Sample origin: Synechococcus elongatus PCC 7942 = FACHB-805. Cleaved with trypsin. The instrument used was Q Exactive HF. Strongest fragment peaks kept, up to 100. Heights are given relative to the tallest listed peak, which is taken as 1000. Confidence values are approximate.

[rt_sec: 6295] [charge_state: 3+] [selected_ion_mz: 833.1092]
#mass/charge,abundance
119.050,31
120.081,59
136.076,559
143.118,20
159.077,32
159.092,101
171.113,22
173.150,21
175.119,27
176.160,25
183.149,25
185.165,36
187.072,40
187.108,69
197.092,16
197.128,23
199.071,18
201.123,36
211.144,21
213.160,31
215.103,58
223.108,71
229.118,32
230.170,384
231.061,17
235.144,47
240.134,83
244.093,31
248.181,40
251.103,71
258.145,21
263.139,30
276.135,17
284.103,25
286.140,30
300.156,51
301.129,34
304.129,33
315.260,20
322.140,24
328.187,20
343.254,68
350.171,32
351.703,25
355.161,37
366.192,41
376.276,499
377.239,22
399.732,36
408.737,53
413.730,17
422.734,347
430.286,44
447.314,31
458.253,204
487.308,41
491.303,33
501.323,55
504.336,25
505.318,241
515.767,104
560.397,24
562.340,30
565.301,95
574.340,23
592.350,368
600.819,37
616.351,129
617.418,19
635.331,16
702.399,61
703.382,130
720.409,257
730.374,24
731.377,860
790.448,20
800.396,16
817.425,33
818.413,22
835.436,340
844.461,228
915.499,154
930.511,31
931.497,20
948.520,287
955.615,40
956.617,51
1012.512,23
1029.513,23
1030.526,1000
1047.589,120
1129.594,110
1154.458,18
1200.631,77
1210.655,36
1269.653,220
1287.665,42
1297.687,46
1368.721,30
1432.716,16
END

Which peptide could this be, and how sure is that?
#1 [TMT6plex]-LSADDIADVASYVLDQSEK[TMT6plex], very strong

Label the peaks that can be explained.
376.276 y1; 505.318 y2; 592.350 y3; 720.409 y4; 835.436 y5; 948.520 y6; 1047.589 y7; 1210.655 y8; 1297.687 y9; 1368.721 y10; 343.254 b1; 430.286 b2; 501.323 b3; 616.351 b4; 731.377 b5; 844.461 b6; 915.499 b7; 1030.526 b8; 1129.594 b9; 1200.631 b10; 1287.665 b11; 487.308 y2-H2O; 574.340 y3-H2O; 702.399 y4-H2O; 703.382 y4-NH3; 351.703 y4-H2O^2+; 817.425 y5-H2O; 818.413 y5-NH3; 930.511 y6-H2O; 931.497 y6-NH3; 1012.512 b8-H2O; 1269.653 b11-H2O; 1432.716 b12-H2O; 315.260 a1; 143.118 int(VA-CO); 159.077 int(SA); 171.113 int(VA); 185.165 int(VL-CO); 187.072 int(AD); 187.108 int(DV-CO); 201.123 int(DI-CO); 213.160 int(VL); 215.103 int(DV); 223.108 int(SY-CO); 229.118 int(DI); 231.061 int(DD); 235.144 int(YV-CO); 240.134 int(VAS-H2O); 244.093 int(DQ); 251.103 int(SY); 258.145 int(VAS); 263.139 int(YV); 286.140 int(ADV); 300.156 int(DIA); 304.129 int(ASY-H2O); 322.140 int(ASY); 328.187 int(VLD); 350.171 int(SYV); 136.076 Y immonium; 230.170 intact tag

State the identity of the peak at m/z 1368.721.
The peak at m/z 1368.721 is the ion y10, which here means the last 10 residues (ASYVLDQSEK), charge 1+.

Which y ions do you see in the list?
y1, y2, y3, y4, y5, y6, y7, y8, y9 and y10.

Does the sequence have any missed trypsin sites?
Zero missed sites.

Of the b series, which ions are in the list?
b1, b2, b3, b4, b5, b6, b7, b8, b9, b10 and b11.